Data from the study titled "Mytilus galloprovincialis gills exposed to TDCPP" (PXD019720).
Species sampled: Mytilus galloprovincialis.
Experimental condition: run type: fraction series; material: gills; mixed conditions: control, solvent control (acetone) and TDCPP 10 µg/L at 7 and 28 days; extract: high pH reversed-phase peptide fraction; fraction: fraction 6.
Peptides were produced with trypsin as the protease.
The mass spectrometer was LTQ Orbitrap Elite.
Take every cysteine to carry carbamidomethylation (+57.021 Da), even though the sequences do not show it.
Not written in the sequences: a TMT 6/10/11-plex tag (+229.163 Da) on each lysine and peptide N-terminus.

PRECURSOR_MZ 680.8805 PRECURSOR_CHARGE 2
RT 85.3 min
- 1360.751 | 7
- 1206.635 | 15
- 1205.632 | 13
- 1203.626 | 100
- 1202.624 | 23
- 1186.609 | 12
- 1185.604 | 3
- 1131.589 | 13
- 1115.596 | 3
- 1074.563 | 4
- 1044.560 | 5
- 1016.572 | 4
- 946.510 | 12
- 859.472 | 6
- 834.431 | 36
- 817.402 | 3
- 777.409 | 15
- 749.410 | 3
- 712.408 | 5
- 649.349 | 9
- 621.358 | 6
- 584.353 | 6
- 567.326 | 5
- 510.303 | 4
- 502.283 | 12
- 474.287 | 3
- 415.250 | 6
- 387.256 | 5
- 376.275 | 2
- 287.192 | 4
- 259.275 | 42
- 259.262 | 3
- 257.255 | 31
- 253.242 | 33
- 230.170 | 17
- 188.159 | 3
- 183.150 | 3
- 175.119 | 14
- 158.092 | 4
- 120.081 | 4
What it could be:
1. GQSFQGPLAAR (confidence 99%)
PTMs: only the fixed ones
Bonds covered: 9 of 10
From protein: Glycerol-3-phosphate dehydrogenase [NAD(+)] (MGAL_10B089656, A0A8B6H6J5)
Location: 294-304
Organism: Mytilus galloprovincialis
Precursor neutral mass: 1359.746 Da
Ion assignments: b6 834.431, tag ion 230.170, b5 777.409, y1 175.119, b3 502.283, y9 946.510, b4 649.349, parent 1360.751, a4 621.358, b2 415.250, y8 859.472, y6 584.353, y7 712.408, y6-NH3 567.326, a2 387.256, b8 1044.560, b1 287.192, a8 1016.572, immonium F 120.081, y5-NH3 510.303, y10 1074.563, y1-NH3 158.092, a5 749.410, a3 474.287, b6-NH3 817.402, b9 1115.596